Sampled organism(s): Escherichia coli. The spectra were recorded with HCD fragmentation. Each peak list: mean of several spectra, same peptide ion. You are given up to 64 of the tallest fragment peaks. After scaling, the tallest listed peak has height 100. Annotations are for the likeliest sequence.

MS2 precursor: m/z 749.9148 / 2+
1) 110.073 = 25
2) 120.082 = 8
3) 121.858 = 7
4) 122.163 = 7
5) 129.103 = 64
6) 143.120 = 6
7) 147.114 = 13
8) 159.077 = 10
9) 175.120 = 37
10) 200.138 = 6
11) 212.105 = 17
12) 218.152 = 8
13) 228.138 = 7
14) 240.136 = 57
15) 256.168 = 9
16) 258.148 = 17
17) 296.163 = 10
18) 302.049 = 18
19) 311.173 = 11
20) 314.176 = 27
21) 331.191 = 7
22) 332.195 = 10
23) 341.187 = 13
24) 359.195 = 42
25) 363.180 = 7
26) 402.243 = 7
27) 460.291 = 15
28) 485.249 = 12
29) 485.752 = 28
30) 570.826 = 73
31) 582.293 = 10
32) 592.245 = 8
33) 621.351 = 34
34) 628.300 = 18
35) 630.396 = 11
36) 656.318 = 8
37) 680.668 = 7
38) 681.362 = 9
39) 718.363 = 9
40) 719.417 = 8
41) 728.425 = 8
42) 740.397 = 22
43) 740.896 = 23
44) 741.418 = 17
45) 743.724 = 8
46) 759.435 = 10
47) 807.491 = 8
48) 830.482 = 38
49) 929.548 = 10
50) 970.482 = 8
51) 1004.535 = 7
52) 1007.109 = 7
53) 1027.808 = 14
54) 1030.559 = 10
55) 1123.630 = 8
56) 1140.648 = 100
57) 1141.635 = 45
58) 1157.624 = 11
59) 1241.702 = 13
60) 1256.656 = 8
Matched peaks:
147.11	y1
218.15	y2
332.20	y3
460.29	y4
630.40	y6
759.44	y7
830.48	y8
929.55	y9
1140.65	y11
570.83	y11++
1241.70	y12
621.35	y12++
159.08	b2
258.15	b3
359.20	b4
740.40	b8
129.10	y1-H2O
200.14	y2-H2O
1123.63	y11-NH3
240.14	b3-H2O
341.19	b4-H2O
212.11	int(PN)
311.17	int(PNV)
582.29	int(PNVAEA)
1141.64	y11 13C
Putative peptide: GTVTPNVAEAVKNAK
Confidence: 99%
Protein's organism: Escherichia coli; Residues the ladder does not order: G1-T2, P5-N6, A10-V11